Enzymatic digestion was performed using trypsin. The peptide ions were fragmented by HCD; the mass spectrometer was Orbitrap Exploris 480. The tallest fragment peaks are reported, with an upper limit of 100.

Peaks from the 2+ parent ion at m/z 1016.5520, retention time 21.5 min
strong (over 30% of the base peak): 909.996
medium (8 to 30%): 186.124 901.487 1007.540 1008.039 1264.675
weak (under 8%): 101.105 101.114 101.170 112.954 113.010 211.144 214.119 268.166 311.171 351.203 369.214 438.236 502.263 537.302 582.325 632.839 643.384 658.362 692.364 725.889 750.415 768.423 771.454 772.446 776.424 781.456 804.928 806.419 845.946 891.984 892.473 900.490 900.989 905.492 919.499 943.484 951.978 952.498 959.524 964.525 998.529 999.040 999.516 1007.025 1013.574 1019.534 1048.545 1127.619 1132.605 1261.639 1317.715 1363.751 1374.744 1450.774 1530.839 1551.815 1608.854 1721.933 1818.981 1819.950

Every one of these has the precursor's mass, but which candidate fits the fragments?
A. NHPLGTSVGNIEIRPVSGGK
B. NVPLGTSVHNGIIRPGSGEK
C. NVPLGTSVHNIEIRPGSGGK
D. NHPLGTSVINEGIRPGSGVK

Answer: C (NVPLGTSVHNIEIRPGSGGK). Counting the matched b and y ions gives 3 for A, 22 for B, 30 for C and 4 for D.

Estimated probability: 99%
Peak assignments: 186.12 -> a2, 211.14 -> internal PL, 214.12 -> b2, 268.17 -> internal PLG, 311.17 -> b3, 369.21 -> internal PLGT, 502.26 -> y6, 582.33 -> b6, 632.84 -> y12²⁺, 658.36 -> y7, 725.89 -> y14²⁺, 750.42 -> b8-H2O, 768.42 -> b8, 771.45 -> y8, 776.42 -> y15²⁺, 804.93 -> y16²⁺, 900.49 -> y9, 900.99 -> y18-H2O²⁺, 901.49 -> y18-NH3²⁺, 905.49 -> b9, 910.00 -> y18²⁺, 943.48 -> b19²⁺, 959.52 -> y19²⁺, 1007.54 -> parent-H2O²⁺, 1008.04 -> parent-NH3²⁺, 1013.57 -> y10, 1019.53 -> b10, 1127.62 -> y11, 1132.61 -> b11, 1261.64 -> b12, 1264.68 -> y12, 1363.75 -> y13, 1374.74 -> b13, 1450.77 -> y14, 1530.84 -> b14, 1551.82 -> y15, 1608.85 -> y16, 1721.93 -> y17, 1818.98 -> y18